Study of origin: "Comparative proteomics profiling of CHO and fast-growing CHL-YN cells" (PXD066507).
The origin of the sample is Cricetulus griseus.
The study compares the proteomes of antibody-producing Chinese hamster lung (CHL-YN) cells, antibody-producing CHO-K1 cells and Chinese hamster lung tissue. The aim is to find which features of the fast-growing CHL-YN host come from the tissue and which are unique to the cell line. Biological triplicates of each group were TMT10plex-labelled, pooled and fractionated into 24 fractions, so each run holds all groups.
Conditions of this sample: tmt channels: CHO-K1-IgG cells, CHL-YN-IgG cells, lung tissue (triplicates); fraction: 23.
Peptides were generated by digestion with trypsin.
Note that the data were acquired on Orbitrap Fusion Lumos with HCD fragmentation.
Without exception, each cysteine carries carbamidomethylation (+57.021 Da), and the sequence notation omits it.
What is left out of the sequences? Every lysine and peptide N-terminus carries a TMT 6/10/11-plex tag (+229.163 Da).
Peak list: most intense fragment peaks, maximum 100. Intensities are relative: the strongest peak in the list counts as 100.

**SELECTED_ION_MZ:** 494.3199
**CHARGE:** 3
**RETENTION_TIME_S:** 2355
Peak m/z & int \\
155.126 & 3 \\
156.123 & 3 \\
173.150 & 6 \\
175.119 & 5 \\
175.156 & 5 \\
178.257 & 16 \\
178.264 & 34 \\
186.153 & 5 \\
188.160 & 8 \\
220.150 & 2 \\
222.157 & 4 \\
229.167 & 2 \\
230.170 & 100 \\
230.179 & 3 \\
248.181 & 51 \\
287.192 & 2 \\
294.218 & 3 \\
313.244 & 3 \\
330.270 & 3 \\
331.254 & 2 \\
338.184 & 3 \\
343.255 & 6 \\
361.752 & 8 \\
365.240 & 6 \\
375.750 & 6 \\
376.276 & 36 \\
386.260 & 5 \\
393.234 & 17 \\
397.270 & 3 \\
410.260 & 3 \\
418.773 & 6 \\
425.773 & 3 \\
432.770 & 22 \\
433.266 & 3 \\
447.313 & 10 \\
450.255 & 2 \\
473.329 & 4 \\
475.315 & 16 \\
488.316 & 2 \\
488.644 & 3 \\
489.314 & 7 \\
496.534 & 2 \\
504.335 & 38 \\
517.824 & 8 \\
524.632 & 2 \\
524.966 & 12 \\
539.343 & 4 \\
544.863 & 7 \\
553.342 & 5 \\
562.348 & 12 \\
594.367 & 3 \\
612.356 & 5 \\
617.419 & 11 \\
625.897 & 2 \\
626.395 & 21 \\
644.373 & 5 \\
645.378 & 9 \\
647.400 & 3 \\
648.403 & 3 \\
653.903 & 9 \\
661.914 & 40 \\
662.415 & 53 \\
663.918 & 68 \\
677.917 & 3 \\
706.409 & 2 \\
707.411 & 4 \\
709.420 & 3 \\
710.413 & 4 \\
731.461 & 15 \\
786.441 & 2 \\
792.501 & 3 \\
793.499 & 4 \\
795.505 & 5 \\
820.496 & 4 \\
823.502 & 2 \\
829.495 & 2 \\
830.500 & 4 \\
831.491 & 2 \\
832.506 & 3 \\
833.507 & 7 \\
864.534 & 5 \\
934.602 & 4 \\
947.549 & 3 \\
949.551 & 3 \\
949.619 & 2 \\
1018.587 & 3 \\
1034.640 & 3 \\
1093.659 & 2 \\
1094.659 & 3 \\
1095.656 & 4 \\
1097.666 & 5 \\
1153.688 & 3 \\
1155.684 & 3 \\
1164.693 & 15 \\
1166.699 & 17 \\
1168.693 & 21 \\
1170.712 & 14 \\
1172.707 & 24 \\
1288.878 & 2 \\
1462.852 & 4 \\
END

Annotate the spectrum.
376.276 y1+, 447.313 y2+, 504.335 y3+, 617.419 y4+, 731.461 y5+, 544.863 y6++, 393.234 b1+, 375.750 b2++, 864.534 b3+, 432.770 b3++, 489.314 b4++, 1034.640 b5+, 517.824 b5++, 553.342 b6++, 365.240 a1+, 488.316 parent-H2O+++, 488.644 parent-NH3+++, 230.170 whole tag

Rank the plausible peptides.
YKNIGAK
Confidence in the match: near certain, 99%
Runners-up: none

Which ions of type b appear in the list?
b1, b2, b3, b4, b5 and b6.

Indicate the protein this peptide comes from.
60 kDa heat shock protein, mitochondrial (HSPD1, P18687), residues 90 to 96; it is shared, with other genes numbering 2.